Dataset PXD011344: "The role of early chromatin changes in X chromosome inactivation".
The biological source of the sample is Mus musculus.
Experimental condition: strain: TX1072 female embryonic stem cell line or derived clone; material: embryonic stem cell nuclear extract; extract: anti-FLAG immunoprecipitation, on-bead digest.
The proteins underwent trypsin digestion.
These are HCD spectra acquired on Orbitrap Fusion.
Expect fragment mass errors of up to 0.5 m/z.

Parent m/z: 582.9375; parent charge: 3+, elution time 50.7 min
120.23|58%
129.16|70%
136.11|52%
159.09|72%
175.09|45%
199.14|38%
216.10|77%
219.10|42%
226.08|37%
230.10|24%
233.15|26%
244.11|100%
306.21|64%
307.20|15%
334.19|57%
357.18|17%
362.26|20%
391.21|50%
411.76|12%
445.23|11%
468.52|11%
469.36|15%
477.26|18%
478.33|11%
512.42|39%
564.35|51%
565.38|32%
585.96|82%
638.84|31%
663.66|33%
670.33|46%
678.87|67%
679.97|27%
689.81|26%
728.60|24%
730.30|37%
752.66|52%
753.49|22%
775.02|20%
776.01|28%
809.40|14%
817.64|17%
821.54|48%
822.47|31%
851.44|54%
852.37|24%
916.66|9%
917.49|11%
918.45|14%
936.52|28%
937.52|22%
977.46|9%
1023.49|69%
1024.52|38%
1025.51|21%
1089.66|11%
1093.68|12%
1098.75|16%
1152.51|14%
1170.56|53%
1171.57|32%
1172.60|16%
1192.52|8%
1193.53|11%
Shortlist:
1. NEFWFSDGSLSDKSK | 99%
Formula: C78H111N19O27
Calculated monoisotopic mass: 1745.7897 Da
Bonds covered: 9 of 14
Protein match: Signal-induced proliferation-associated 1-like protein 2 (Sipa1l2, Q80TE4)
Taxon: Mus musculus
Neutral mass: 1745.791 Da
Residues whose order the peaks leave open: N1-E2, G8-L10, K13-K15
Peak annotations:
* 120.23 = imm. F
* 129.16 = y1-H2O
* 159.09 = imm. W
* 216.10 = a2
* 226.08 = b2-H2O
* 244.11 = b2
* 362.26 = y3
* 391.21 = b3
* 477.26 = y4
* 512.42 = y10^2+
* 564.35 = y5
* 585.96 = y11^2+
* 678.87 = y12^2+
* 752.66 = y13^2+
* 821.54 = y8
* 822.47 = y8 M+1
* 918.45 = y9-H2O
* 936.52 = y9
* 1023.49 = y10
* 1024.52 = y10 M+1
* 1170.56 = y11
* 1171.57 = y11 M+1